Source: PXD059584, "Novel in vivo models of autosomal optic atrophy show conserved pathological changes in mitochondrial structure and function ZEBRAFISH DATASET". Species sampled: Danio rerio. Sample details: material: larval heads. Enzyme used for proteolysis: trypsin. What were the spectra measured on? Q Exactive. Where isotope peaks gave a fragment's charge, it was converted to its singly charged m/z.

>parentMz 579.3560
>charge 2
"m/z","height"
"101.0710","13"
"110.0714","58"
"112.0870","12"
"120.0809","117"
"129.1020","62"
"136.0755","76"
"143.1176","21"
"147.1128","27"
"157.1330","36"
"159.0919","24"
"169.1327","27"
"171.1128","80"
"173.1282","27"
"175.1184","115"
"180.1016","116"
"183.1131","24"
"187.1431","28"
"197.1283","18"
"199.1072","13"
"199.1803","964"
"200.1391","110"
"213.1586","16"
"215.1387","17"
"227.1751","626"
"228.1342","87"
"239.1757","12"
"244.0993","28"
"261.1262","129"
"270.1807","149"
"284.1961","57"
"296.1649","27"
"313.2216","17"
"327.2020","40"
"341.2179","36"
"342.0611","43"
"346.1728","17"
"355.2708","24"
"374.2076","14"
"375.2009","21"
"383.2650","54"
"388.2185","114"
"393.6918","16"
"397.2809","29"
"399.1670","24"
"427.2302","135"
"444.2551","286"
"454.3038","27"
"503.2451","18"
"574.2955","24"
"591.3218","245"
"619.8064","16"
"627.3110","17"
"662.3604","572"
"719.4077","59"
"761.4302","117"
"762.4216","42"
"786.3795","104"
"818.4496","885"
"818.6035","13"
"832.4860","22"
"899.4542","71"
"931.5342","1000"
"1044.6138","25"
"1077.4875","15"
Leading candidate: IIIGVAFPTAR
P(correct): 0.99
Elemental formula: C55H92N14O13 | Bonds covered: 8 of 10 | Protein: protein-arginine deiminase (padi2, A0A8M2BJD0) | Location: 462-472 | Residues whose order the peaks leave open: P8-A10
What each peak is: 112.0870: Imm-R-17, 120.0809: Imm-F, 143.1176: internal IG-28, 171.1128: internal IG, 175.1184: y1, 199.1072: internal PT, 199.1803: a2, 227.1751: b2, 228.1342: internal GVA, 270.1807: internal IGV, 284.1961: internal IIG, 296.1649: y5^2, 341.2179: internal IGVA, 346.1728: internal FPT, 375.2009: internal GVAF, 383.2650: internal IIGV, 397.2809: b4, 427.2302: y4-17, 444.2551: y4, 574.2955: y5-17, 591.3218: y5, 662.3604: y6, 761.4302: y7, 818.4496: y8, 931.5342: y9, 1044.6138: y10